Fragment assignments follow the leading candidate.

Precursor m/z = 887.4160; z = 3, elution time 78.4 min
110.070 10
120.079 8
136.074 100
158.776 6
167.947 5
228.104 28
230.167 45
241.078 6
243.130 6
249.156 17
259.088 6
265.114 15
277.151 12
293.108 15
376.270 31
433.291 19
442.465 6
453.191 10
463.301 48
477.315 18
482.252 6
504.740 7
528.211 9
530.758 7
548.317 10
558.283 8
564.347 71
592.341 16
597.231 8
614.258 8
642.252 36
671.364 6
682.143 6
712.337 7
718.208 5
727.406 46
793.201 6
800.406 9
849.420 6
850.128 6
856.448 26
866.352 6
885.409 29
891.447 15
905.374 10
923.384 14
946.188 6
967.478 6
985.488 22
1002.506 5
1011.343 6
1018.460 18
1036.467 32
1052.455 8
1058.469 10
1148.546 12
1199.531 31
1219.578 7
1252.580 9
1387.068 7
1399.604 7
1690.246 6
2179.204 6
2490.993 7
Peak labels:
- imm. H, 110.070
- imm. F, 120.079
- imm. Y, 136.074
- whole tag, 230.167
- EE-H2O internal, 241.078
- LE internal, 243.130
- IY-CO internal, 249.156
- EE internal, 259.088
- YT internal, 265.114
- IY internal, 277.151
- YE internal, 293.108
- y1, 376.270
- b9-H2O 2+, 453.191
- y2, 463.301
- b5, 528.211
- PPSIY internal, 558.283
- y3, 564.347
- a6, 614.258
- b6, 642.252
- PPSIYL internal, 671.364
- y4, 727.406
- y5, 856.448
- b9-H2O, 905.374
- b9, 923.384
- y6-H2O, 967.478
- y6, 985.488
- b10-H2O, 1018.460
- b10, 1036.467
- y7, 1148.546
- b11, 1199.531
- y19-H2O 2+, 1219.578
Interpretation: FGGEHNPPSIYLEAYEEYTSK(+229.16) [high]
Modifications: a TMT 6/10/11-plex tag on K21
Formula: C119[13C]4H175N26[15N]O39
Calculated mass: 2659.2645 Da
Mass error: -14.4 ppm
Explained intensity: 69%
Source protein: Serine/threonine-protein kinase B-raf (Braf, P28028)
Residues: 85-105
Neutral mass: 2659.226 Da
Residues the ladder does not order: F1-H5, P7-S9, L12-A14

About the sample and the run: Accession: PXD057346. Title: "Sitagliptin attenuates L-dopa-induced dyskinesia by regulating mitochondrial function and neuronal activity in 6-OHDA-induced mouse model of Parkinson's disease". Sample: Mus musculus. Striatal proteins digested on S-Trap with trypsin/LysC, TMT 11-plex labelled, pooled, high-pH reversed-phase fractionated into 24 fractions; nanoLC on C18 with Orbitrap Exploris 240 plus FAIMS Pro (CV -45/-60), HCD MS/MS. Conditions of this sample: run type: fraction series; material: striatum; mixed conditions: vehicle + L-dopa and sitagliptin + L-dopa; fraction: fraction 09. Protease used: trypsin. MS instrument: Orbitrap Exploris 240 | fragmentation: HCD.